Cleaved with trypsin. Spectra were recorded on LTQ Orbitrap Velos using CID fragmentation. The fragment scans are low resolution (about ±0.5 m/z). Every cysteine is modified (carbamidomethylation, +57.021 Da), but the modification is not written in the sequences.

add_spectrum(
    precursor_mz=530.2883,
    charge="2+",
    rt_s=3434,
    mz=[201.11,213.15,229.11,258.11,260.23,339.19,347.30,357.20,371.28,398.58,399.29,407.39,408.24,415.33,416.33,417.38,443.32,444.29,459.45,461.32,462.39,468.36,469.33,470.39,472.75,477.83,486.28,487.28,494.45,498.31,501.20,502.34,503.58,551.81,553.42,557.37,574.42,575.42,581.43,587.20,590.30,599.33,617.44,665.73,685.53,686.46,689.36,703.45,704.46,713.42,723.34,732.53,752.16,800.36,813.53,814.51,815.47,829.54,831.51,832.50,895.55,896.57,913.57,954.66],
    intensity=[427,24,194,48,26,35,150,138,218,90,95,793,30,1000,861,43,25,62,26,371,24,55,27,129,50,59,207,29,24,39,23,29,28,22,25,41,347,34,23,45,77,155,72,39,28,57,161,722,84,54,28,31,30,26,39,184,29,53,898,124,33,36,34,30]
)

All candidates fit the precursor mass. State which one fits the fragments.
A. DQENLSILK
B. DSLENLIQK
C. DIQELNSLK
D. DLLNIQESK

Best fit: C
How many b and y ions does each candidate match? 5 for A, 3 for B, 15 for C and 5 for D.

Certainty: 99%
Identified fragments:
- 831.51: y7
- 407.39: y7-H2O++
- 703.45: y6
- 201.11: a2
- 461.32: y4
- 574.42: y5
- 486.28: b4
- 229.11: b2
- 814.51: y7-NH3
- 599.33: b5
- 347.30: y3
- 357.20: b3
- 832.50: y7 isotope
- 704.46: y6 isotope
- 444.29: y4-NH3
- 686.46: y6-NH3
- 713.42: b6
- 557.37: y5-NH3
- 813.53: y7-H2O
- 896.57: b8-NH3
- 339.19: b3-H2O
- 913.57: b8
- 575.42: y5 isotope
- 895.55: b8-H2O
- 487.28: b4 isotope
- 815.47: y7-NH3 isotope
- 260.23: y2
- 800.36: b7
- 443.32: y4-H2O
- 462.39: y4 isotope
- 581.43: b5-H2O